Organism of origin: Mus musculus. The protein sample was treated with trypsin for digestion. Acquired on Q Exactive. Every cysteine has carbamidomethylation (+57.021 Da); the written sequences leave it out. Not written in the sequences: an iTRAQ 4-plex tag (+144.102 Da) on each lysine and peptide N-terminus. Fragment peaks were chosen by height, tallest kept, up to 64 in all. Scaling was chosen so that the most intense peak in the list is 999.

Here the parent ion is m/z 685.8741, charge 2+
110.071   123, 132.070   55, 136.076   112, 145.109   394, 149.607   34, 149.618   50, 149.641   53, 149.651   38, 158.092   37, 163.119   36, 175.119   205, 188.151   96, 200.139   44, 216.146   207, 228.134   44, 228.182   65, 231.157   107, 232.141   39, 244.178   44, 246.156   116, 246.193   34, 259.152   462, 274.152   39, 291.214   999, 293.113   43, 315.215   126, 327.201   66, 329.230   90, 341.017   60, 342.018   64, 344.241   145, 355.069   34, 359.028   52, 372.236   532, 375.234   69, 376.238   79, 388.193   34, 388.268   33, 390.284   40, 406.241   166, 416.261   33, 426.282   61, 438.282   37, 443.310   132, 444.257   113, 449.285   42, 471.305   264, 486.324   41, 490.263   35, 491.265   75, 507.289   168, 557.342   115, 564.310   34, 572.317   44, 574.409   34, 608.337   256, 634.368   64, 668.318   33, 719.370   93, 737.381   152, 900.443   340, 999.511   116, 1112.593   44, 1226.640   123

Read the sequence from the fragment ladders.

The precursor ion (m/z 685.8741, charge 2+) has a neutral mass of 1369.734 Da.

y series, C-terminal residue first, counted from water plus a proton (19.018):
y1 291.214: +272.196 = K(+144.10)
y2 406.241: +115.027 = D
y3 507.289: +101.048 = T
y4 608.337: +101.048 = T
y5 737.381: +129.044 = E
y6 900.443: +163.062 = Y
y7 999.511: +99.068 = V
y8 1112.593: +113.082 = L/I
Last y ion to whole peptide (MH+): 258.15 = N with the terminal +144.10

b ladder (N-terminus first), start = proton (1.007):
b1 259.152: +258.145 = N with the terminal +144.10
b2 372.236: +113.084 = L/I
b3 471.305: +99.069 = V
b4 634.368: +163.063 = Y

With a calculated mass of 1369.733 Da, NLVYETTDK is the matched peptide. Telling L from I takes more than these masses.

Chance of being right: 99%
Marked peaks:
y1: 291.214
y2: 406.241
y3: 507.289
y4: 608.337
y5: 737.381
y6: 900.443
y7: 999.511
y8: 1112.593
b1: 259.152
b2: 372.236
b3: 471.305
b4: 634.368
y3-NH3: 490.263
y5-H2O: 719.370
a1: 231.157
a2: 344.241
a3: 443.310
internal-YE: 293.113
Y immonium: 136.076
intact tag: 145.109